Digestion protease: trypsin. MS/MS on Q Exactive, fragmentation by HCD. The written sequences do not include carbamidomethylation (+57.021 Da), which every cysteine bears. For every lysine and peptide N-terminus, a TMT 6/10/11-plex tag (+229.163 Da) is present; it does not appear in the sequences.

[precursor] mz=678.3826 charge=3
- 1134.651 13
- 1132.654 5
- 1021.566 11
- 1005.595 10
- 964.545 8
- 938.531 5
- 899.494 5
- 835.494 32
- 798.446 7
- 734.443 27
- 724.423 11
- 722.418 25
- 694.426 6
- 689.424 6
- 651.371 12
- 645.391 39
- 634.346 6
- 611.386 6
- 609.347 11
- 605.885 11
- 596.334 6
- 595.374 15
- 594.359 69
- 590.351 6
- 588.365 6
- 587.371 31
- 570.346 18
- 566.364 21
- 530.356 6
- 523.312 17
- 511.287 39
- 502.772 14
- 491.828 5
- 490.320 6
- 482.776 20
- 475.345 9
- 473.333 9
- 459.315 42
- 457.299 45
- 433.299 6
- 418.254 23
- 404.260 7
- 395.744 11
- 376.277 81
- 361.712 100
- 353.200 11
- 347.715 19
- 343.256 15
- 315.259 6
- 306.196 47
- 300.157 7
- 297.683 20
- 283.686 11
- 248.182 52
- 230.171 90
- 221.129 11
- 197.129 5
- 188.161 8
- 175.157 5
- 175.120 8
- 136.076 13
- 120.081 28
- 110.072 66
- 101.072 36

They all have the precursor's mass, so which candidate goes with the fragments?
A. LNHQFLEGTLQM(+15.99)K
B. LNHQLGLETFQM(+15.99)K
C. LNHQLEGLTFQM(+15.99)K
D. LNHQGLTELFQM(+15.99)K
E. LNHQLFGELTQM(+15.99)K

LNHQLEGLTFQM(+15.99)K, choice C. Matched fragment ions of the b and y series: 9 for A, 15 for B, 18 for C, 10 for D and 11 for E.

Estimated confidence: 99%
Assigned peaks:
* 361.71 = b4²⁺
* 230.17 = tag ion
* 376.28 = y1
* 594.36 = b3
* 110.07 = immonium H
* 457.30 = b2
* 459.32 = y2-CH4SO
* 511.29 = b7²⁺
* 101.07 = immonium Q
* 835.49 = b5
* 587.37 = y3-CH4SO
* 120.08 = immonium F
* 734.44 = y4-CH4SO
* 722.42 = b4
* 418.25 = b5²⁺
* 566.36 = a3
* 482.78 = b6²⁺
* 297.68 = b3²⁺
* 523.31 = y2
* 343.26 = b1
* 502.77 = b7-NH3²⁺
* 1134.65 = b8
* 651.37 = y3
* 609.35 = b9-H2O²⁺
* 1021.57 = b7
* 353.20 = b4-NH3²⁺
* 1005.60 = y7-CH4SO
* 964.55 = b6
* 798.45 = y4
* 300.16 = int LEG
* 315.26 = a1
* 694.43 = a4
* 634.35 = y3-NH3
* 899.49 = y5